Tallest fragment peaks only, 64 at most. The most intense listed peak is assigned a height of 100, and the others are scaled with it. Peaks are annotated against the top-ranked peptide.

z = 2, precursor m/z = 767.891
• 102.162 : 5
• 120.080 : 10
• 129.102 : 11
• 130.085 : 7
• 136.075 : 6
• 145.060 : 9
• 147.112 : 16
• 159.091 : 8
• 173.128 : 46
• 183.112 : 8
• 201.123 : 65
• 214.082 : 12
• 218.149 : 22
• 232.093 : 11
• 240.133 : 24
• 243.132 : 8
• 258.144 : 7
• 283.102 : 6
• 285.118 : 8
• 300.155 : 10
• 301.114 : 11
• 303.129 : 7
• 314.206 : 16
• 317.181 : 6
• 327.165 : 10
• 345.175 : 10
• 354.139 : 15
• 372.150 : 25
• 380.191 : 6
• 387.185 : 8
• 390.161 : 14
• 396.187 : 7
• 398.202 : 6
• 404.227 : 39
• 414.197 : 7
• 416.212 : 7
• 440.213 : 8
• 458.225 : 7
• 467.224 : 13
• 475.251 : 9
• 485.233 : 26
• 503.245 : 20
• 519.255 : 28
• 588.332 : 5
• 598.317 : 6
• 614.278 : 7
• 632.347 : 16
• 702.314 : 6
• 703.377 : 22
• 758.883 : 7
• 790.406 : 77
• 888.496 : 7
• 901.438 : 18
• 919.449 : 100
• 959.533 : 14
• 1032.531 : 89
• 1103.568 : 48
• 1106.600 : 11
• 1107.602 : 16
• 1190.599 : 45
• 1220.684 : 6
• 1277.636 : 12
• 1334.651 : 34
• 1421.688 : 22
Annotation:
mz,ion
129.102,y1-H2O
130.085,y1-NH3
145.060,internal SG
147.112,y1
159.091,immonium W
173.128,a2
183.112,b2-H2O
201.123,b2
214.082,internal SGS-H2O
218.149,y2
232.093,internal SGS
240.133,b3-H2O
243.132,internal LE
258.144,b3
300.155,internal ALD
303.129,internal GSSA
317.181,a4
327.165,b4-H2O
345.175,b4
387.185,internal SALD
404.227,y3
414.197,b5-H2O
475.251,a6
485.233,b6-H2O
503.245,b6
519.255,y4
598.317,b7-H2O
703.377,y6
758.883,prec-H2O^2
790.406,y7
901.438,y8-H2O
919.449,y8
1032.531,y9
1103.568,y10
1190.599,y11
1277.636,y12
1334.651,y13
1421.688,y14
Proposed peptide: LSGSSALESALDWAK (0.99)
Cleavages seen: 13 of 14
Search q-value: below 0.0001

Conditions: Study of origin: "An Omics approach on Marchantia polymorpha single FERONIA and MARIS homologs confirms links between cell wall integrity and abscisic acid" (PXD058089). The sample is from Marchantia polymorpha. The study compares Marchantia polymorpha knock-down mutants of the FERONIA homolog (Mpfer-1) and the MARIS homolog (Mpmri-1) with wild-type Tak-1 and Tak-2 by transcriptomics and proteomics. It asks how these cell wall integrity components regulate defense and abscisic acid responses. Experimental condition: run type: fraction series; material: thallus with rhizoids; pooled conditions: Tak-1, Tak-2, Mpfer-1, Mpmri-1; extract: strong cation exchange fractionation; fraction: SCX fraction 8. Protein cleavage by trypsin. Measured on Q Exactive Plus (HCD).